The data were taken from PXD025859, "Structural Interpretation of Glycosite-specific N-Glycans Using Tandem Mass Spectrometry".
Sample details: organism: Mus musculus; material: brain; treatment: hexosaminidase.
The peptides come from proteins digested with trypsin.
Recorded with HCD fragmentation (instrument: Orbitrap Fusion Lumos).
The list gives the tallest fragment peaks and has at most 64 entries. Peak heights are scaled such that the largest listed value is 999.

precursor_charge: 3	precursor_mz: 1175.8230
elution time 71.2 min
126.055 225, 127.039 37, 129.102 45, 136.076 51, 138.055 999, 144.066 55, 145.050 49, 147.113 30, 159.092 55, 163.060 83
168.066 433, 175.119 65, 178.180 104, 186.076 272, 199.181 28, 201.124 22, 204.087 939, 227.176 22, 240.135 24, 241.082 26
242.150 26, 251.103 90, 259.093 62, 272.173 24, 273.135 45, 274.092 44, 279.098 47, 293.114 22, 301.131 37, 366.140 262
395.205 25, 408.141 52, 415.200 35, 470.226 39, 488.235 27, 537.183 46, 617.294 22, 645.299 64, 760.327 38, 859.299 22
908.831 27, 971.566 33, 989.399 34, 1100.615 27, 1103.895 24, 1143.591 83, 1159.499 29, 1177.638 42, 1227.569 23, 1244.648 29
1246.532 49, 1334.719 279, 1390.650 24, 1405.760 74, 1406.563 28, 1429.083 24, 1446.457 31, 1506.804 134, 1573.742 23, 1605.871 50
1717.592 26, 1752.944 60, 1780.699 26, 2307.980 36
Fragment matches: nothing assigned
Call: no confident match